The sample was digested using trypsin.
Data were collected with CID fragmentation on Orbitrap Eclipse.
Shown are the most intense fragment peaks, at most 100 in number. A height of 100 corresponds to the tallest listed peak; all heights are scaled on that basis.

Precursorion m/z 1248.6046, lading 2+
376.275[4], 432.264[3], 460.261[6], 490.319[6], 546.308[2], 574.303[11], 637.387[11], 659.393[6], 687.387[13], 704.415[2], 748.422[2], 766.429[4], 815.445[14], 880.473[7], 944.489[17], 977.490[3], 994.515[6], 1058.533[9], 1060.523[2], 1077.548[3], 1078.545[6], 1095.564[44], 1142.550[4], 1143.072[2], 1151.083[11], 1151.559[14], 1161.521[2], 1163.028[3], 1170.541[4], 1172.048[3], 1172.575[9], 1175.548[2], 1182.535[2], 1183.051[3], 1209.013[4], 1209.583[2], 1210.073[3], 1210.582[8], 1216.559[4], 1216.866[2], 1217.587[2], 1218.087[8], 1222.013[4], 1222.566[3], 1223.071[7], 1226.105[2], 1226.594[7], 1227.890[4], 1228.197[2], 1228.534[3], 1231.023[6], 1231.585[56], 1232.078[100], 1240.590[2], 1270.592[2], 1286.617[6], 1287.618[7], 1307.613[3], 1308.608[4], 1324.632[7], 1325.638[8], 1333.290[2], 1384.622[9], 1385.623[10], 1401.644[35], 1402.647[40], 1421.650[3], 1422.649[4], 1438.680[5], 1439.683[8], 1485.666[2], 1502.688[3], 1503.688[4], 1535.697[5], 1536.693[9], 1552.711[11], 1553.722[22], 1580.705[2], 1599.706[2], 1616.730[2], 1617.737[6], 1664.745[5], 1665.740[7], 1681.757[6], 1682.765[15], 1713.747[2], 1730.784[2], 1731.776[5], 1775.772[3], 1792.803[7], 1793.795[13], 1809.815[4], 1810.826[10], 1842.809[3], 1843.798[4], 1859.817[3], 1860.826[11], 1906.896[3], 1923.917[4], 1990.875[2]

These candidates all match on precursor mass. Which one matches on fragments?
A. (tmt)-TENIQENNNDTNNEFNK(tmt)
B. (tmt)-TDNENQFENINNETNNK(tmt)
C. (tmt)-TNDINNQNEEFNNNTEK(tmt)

A, peptide (tmt)-TENIQENNNDTNNEFNK(tmt).

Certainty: near certain, 99%
Annotation:
- y1+, 376.275
- a2+, 432.264
- b2+, 460.261
- y2+, 490.319
- a3+, 546.308
- b3+, 574.303
- y3+, 637.387
- a4+, 659.393
- b4+, 687.387
- y4-H2O+, 748.422
- y4+, 766.429
- b5+, 815.445
- y5+, 880.473
- b6+, 944.489
- y6-NH3+, 977.490
- y6+, 994.515
- b7+, 1058.533
- y7-H2O+, 1077.548
- y7-NH3+, 1078.545
- y7+, 1095.564
- b8+, 1172.575
- y8+, 1210.582
- b9+, 1286.617
- b9+ isotope, 1287.618
- y9-NH3+, 1307.613
- y9-NH3+ isotope, 1308.608
- y9+, 1324.632
- y9+ isotope, 1325.638
- b10-NH3+, 1384.622
- b10-NH3+ isotope, 1385.623
- b10+, 1401.644
- b10+ isotope, 1402.647
- y10-NH3+, 1421.650
- y10-NH3+ isotope, 1422.649
- y10+, 1438.680
- y10+ isotope, 1439.683
- b11-NH3+, 1485.666
- b11+, 1502.688
- b11+ isotope, 1503.688
- y11-NH3+, 1535.697
- y11-NH3+ isotope, 1536.693
- y11+, 1552.711
- b12-NH3+, 1599.706
- b12+, 1616.730
- y12-NH3+, 1664.745
- y12-NH3+ isotope, 1665.740
- y12+, 1681.757
- b13-NH3+, 1713.747
- b13+, 1730.784
- y13-NH3+, 1792.803
- y13-NH3+ isotope, 1793.795
- y13+, 1809.815
- b14-NH3+, 1842.809
- b14-NH3+ isotope, 1843.798
- b14+, 1859.817